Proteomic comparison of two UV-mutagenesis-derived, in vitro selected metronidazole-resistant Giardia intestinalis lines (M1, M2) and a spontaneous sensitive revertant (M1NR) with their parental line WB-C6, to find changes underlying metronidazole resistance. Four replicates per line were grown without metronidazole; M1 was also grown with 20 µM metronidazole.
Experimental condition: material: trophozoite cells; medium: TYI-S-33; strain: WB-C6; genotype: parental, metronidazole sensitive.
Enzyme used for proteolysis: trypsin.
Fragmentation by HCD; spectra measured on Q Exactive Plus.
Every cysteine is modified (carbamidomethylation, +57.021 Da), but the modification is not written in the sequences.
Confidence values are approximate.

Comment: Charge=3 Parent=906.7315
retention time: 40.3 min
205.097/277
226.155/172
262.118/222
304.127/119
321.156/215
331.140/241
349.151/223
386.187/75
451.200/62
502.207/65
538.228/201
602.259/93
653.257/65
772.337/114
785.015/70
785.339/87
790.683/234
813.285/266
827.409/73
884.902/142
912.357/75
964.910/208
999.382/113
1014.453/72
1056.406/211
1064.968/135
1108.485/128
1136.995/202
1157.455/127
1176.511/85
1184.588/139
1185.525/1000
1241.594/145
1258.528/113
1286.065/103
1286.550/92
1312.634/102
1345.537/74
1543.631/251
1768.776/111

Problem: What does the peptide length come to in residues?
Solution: It contains 27 residues.

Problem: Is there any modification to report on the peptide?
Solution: Modifications to report: none.

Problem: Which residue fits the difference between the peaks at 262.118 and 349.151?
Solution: The distance between the peaks is 87.033, which fits the residue mass of serine (S), 87.032.

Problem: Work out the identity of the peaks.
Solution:
- y(4), 451.200
- y(5) +S, 538.228
- y(6) +D, 653.257
- y(7) +C, 813.285
- y(8) +V, 912.357
- y(9) +S, 999.382
- y(10) +G, 1056.406
- y(11) +T, 1157.455
- y(13) +ST, 1345.537
- y(15) +PT, 1543.631
- y(17) +PK, 1768.776
- y(17) 2+, 884.902
- y(18) 2+ +C, 964.910
- y(19) 2+ +V, 1014.453
- y(20) 2+ +T, 1064.968
- y(21) 2+ +S, 1108.485
- y(22) 2+ +G, 1136.995
- y(23) 2+ +P, 1185.525
- y(26) 2+ +GGS, 1286.065
- b(2) +FG, 205.097
- b(3) +G, 262.118
- b(4) +S, 349.151
- b(26) 2+, 1286.550
- y(23)-H2O 2+, 1176.511
- b(4)-H2O, 331.140
- a(4), 321.156
- internal-PK, 226.155
- internal-CPK, 386.187
- internal-PGSTVC, 602.259

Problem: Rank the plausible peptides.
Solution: FGGSPGSTVCPKPTSTTGSVCDSCGSK, 0.99

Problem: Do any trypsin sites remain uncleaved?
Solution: Zero.

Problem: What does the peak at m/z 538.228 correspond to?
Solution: m/z 538.228 represents y(5), namely the last 5 residues (SCGSK), charge 1+.

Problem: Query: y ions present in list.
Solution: y4, y5, y6, y7, y8, y9, y10, y11, y13, y15, y17, y18, y19, y20, y21, y22, y23 and y26.